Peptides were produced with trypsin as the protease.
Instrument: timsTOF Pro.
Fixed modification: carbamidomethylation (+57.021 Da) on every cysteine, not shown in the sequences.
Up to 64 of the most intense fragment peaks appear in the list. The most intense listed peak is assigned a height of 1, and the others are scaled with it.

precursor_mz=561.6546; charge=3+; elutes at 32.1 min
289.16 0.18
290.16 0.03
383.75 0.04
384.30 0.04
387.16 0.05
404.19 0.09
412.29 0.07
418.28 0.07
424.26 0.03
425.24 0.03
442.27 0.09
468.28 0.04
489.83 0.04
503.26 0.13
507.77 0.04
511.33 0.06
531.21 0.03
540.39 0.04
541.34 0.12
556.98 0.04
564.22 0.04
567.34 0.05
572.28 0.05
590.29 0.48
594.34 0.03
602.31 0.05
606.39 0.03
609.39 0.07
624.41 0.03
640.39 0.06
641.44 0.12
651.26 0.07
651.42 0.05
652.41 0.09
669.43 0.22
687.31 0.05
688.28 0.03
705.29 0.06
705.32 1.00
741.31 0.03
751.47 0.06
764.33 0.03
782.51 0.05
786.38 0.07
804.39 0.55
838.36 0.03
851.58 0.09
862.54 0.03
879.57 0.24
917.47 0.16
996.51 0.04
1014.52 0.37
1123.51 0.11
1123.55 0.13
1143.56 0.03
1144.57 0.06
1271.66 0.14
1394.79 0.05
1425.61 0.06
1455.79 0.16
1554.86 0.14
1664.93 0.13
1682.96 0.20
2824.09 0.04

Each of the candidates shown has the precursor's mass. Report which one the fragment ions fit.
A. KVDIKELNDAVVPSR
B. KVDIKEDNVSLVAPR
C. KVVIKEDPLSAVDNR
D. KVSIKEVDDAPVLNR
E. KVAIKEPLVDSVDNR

Option E, KVAIKEPLVDSVDNR. b and y ions matched in the spectrum: 2 for A, 2 for B, 7 for C, 5 for D and 22 for E.

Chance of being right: 99%
Assigned peaks: y2+ = 289.16 | y3+ = 404.19 | y4+ = 503.26 | y5+ = 590.29 | y6+ = 705.32 | y7+ = 804.39 | y8+ = 917.47 | y9+ = 1014.52 | y9++ = 507.77 | y10+ = 1143.56 | y10++ = 572.28 | y11+ = 1271.66 | y13+ = 1455.79 | y14+ = 1554.86 | b4+ = 412.29 | b5+ = 540.39 | b6+ = 669.43 | b7++ = 383.75 | b8+ = 879.57 | b9++ = 489.83 | b12++ = 640.39 | b13+ = 1394.79 | y3-NH3+ = 387.16 | y6-H2O+ = 687.31 | y6-NH3+ = 688.28 | y7-H2O+ = 786.38 | y9-H2O+ = 996.51 | b6-H2O+ = 651.42 | b6-NH3+ = 652.41 | b8-NH3+ = 862.54 | a4+ = 384.30 | a6+ = 641.44 | int. PLVD = 425.24 | int. AIKE = 442.27 | int. IKEP = 468.28